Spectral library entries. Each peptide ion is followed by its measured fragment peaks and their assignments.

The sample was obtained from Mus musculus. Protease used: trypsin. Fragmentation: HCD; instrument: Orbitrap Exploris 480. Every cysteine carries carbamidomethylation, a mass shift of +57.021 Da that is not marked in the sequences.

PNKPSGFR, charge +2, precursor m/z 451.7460
110.071 3
115.087 3
120.081 3 Imm-F
129.102 31
130.086 4
133.061 4
136.076 3
147.113 6
155.081 3
157.097 4 int(PS-CO)
159.076 2
167.082 4 int(PS-H2O)
173.092 17
175.119 11 y1
184.108 10 a2
185.092 4 int(PS)
185.165 4
187.144 9
189.087 4
195.076 5 b2-NH3
201.087 10
209.092 5
212.103 25 b2
217.081 3
226.119 13
243.145 12 int(NK)
246.156 3
272.172 5
323.172 5 b3-NH3
340.199 5 b3
346.198 4 y6(2+)
359.241 3
395.677 9
401.212 5
403.218 6 y7(2+)
408.696 10
442.749 7
443.233 14 prec-NH3(2+)
461.247 5
466.241 3 y4
487.299 6
528.276 5
546.271 4 y5-NH3
559.281 4
563.294 100 y5
590.290 6
616.341 4
641.359 3
689.304 8
690.324 3
691.392 24 y6
693.293 3
703.373 32
715.375 6
719.332 11
727.397 2
755.398 3
756.389 5
788.402 5 y7-NH3
789.389 2
790.360 4
804.379 4
805.430 18 y7
816.401 8
P(correct): 99%

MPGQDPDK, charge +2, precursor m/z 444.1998
110.071 15
127.087 2 int(PG-CO)
129.102 16 y1-H2O
130.086 8 y1-NH3
136.076 4
147.113 19 y1
155.082 3 int(PG)
157.108 2
158.093 2
159.077 3
173.129 3
175.120 9
181.097 4
185.091 2 int(DP-CO)
187.071 2
201.104 6 a2
201.125 4
213.087 4 int(DP)
229.099 3 b2
262.142 6 y2
272.172 3
274.187 3
283.142 4 int(PGQ)
288.203 2
301.115 2 int(GQD)
304.163 3
341.183 3 y3-H2O
343.209 5
351.183 10
359.193 59 y3
359.250 3
377.181 3
378.680 95 y7(2+)
379.238 2
381.139 2
398.167 43 int(PGQD)
420.204 4
425.261 3
435.232 4
435.747 3
436.213 2
458.239 2
474.221 6 y4
526.282 3
529.208 14 b5
554.309 2
583.323 2
587.279 2
602.277 5 y5
604.304 4
610.241 8
627.291 2
628.252 4
659.299 44 y6
688.321 8
701.356 5
720.344 3
730.371 3
738.335 2 y7-H2O
741.288 3 b7
756.352 100 y7
758.368 5
789.386 3
827.414 2
P(correct): 99%

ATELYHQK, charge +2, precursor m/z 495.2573
110.071 23 Imm-H
120.081 67
127.087 20
129.102 70 y1-H2O
130.086 18 y1-NH3
136.076 15 Imm-Y
141.102 8
145.097 42 a2
147.113 35 y1
155.082 28 b2-H2O
173.092 30 b2
173.128 8
175.119 11
203.103 12
218.150 8
226.120 7
226.125 8
226.155 58
231.098 8
233.165 100
234.144 9
244.165 39
257.162 7 y2-H2O
258.143 9 y2-NH3
261.159 30
272.172 8
275.170 16 y2
284.124 28 b3-H2O
302.135 10 b3
335.676 11
349.671 9
355.200 7
400.209 24 y6-H2O(2+)
412.233 21 y3
430.229 16
438.239 27
459.744 23 y7(2+)
469.316 34
511.233 7
516.557 7
546.433 8
575.295 39 y4
581.348 12
598.354 12
599.357 18
640.357 9
688.380 46 y5
692.316 10
698.343 7
706.364 8
709.384 10
710.391 17
727.402 47
728.401 91
729.413 22
730.405 7
746.403 15
747.391 7
799.416 10 y6-H2O
817.422 50 y6
834.427 7
874.467 7
875.469 64
918.462 7 y7
P(correct): 99%

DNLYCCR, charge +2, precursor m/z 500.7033
110.071 4
129.102 58
130.086 5
136.076 20 Imm-Y
143.045 4
147.113 12
155.082 3
158.093 4 y1-NH3
169.133 26
175.119 29 y1
185.056 12
195.041 8
197.130 4
202.083 15 a2
212.067 11 b2-H2O
213.051 11 b2-NH3
215.140 3
217.137 30
222.124 11
230.048 3
230.077 79 b2
240.134 60
243.136 4
245.134 5
249.162 5
272.173 5
280.131 6
283.142 3
288.203 21
298.140 19
307.146 3
318.124 5 y2-NH3
325.223 7
326.137 5 b3-NH3
335.152 11 y2
335.209 12
343.164 9 b3
351.167 8
353.219 24
359.192 14
378.680 37
398.168 19
417.245 11
443.198 4
461.202 13
478.156 5 y3-NH3
482.260 11
491.271 8
491.774 10
495.181 81 y3
518.294 43
567.233 3
610.251 4
629.325 11
641.227 3
647.336 76
658.243 100 y4
724.407 3
742.418 3
756.351 49
760.421 56
770.402 3
771.327 41 y5
896.346 7
P(correct): 99%